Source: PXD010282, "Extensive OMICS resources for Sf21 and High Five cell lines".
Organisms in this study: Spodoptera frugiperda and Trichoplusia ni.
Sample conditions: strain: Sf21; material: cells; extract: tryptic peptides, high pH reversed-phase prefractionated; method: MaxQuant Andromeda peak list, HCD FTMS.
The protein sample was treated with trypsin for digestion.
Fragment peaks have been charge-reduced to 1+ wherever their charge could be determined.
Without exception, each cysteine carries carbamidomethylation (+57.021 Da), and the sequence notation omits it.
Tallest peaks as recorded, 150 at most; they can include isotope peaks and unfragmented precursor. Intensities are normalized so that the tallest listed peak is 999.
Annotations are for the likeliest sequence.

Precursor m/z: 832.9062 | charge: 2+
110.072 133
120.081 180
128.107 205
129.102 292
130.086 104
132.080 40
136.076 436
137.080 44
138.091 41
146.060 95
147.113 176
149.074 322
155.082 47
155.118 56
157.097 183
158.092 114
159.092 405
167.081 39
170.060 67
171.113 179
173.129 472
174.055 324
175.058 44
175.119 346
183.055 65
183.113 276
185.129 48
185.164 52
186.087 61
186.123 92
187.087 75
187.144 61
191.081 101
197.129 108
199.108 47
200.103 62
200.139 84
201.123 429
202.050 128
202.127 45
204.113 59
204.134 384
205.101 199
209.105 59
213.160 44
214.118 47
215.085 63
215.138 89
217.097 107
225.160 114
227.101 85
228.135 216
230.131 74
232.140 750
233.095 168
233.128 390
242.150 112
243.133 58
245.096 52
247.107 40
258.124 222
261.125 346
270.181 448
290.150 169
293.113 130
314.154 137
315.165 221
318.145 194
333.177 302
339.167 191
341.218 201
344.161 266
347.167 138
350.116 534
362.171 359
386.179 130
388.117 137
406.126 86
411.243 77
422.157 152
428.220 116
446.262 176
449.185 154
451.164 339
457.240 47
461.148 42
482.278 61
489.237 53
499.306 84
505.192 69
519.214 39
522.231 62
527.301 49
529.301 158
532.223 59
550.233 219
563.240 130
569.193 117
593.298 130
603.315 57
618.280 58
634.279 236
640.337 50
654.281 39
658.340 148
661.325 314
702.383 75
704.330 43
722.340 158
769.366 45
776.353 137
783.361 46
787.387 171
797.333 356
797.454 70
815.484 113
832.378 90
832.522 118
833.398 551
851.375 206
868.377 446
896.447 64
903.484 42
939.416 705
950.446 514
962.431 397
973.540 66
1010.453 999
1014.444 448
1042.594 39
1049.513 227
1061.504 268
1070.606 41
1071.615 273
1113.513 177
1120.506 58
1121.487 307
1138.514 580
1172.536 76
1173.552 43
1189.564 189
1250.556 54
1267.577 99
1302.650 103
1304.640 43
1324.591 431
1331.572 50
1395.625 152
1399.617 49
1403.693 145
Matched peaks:
mz,ion
1010.453,y10
232.140,y2
939.416,y9
1138.514,y11
270.181,b3
868.377,y8
136.076,immonium Y
1324.591,y12
159.092,immonium W
175.119,y1
1121.487,y11-NH3
634.279,y6
228.135,int. GVA
341.218,b4
171.113,b2
1395.625,y13
347.167,y3
386.179,int. AWQ
563.240,y5
158.092,y1-NH3
499.306,a5
1120.506,y11-H2O
527.301,b5
214.118,int. AAA
137.080,immonium Y iso1
654.281,y12-NH3 2+
Candidates, best first:
1. LGVAWQAAAYASEDGR - 0.99
Mods: none
Share of listed intensity explained: 30%
Protein's organism: Spodoptera frugiperda
Residues whose order the peaks leave open: L1-G2, A9-Y10, S12-E13